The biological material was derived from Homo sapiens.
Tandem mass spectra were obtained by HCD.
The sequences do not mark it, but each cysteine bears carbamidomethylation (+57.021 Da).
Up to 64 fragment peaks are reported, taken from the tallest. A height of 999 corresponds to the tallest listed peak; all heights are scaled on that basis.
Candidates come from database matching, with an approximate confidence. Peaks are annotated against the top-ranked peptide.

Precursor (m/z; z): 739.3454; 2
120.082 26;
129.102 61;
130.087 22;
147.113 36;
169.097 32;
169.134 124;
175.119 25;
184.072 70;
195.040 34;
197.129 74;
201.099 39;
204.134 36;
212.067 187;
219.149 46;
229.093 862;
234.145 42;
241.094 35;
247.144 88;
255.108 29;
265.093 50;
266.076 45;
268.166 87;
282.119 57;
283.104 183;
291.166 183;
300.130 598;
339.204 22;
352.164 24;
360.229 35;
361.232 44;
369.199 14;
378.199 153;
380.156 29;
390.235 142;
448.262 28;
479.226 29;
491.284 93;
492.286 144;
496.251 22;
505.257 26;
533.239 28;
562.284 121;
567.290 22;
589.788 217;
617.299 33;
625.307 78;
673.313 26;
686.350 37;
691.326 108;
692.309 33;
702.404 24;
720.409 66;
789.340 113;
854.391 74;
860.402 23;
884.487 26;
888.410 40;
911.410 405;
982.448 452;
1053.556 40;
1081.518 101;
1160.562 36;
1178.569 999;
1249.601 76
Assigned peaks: y1+ at 147.113, y2+ at 234.145, y3+ at 291.166, y4+ at 390.235, y5+ at 505.257, y6+ at 562.284, y7+ at 691.326, y8+ at 854.391, y9+ at 911.410, y10+ at 982.448, y11+ at 1081.518, y12+ at 1178.569, y12++ at 589.788, y13+ at 1249.601, y13++ at 625.307, b2+ at 229.093, b3+ at 300.130, b5+ at 496.251, b6+ at 567.290, y1-H2O+ at 129.102, y1-NH3+ at 130.087, y7-H2O+ at 673.313, y12-H2O+ at 1160.562, b2-NH3+ at 212.067, b3-H2O+ at 282.119, b3-NH3+ at 283.104, b4-NH3+ at 380.156, b5-NH3+ at 479.226, a2+ at 201.099, AP internal at 169.097, PV-CO internal at 169.134, PV internal at 197.129, APV internal at 268.166, APVA internal at 339.204
Best hit: NNAPVAGYEGDVGSK
P(correct): 0.99
Mods: none
Formula: C62H96N18O24
Calculated monoisotopic mass: 1476.6845 Da
Precursor error: -5.6 ppm
Explained intensity: 79%